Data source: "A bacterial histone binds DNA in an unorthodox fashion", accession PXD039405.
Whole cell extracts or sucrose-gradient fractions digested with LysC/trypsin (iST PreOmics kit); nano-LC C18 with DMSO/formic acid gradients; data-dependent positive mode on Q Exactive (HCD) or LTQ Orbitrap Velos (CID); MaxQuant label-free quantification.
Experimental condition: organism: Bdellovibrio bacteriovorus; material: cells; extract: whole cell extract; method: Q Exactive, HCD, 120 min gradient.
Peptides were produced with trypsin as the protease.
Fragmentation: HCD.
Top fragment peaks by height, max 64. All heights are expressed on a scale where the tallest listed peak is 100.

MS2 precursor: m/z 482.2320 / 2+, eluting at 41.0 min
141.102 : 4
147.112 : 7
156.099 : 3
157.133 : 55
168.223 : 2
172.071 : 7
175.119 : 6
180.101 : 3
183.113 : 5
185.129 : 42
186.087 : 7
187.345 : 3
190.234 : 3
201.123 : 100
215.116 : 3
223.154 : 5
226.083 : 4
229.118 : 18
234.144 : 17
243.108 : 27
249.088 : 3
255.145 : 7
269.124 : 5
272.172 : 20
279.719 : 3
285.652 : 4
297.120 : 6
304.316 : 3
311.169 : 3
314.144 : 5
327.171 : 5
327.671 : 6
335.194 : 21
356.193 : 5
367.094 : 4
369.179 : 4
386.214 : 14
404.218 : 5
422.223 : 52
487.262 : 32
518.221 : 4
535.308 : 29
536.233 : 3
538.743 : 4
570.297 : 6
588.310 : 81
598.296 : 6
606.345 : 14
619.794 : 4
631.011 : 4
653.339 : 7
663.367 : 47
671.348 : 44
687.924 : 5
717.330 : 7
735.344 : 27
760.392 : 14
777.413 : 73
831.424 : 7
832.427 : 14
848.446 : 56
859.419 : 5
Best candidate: DLM(ox)TTNPR - 99%
Mods: oxidation on M3; Theoretical neutral mass: 962.4491 Da; Precursor error: +0.3 ppm; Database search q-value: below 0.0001; Observed mass: 962.449 Da; Stretches of unproven order: D1-L2
Ion assignments: y1 (175.119), y2 (272.172), y3 (386.214), y4 (487.262), y5 (588.310), y6 (735.344), b2 (229.118), y2-17 (255.145), y5-18 (570.297), y5-18^2 (285.652), y6-64 (671.348), y6-18 (717.330), a2 (201.123)
Likely also present: IANGAISTSK (2+), giving y1 (147.112), b2 (185.129), y2 (234.144), y3 (335.194), b4 (356.193), y4 (422.223), y5 (535.308), y6 (606.345), y7 (663.367), y8 (777.413), y9 (848.446)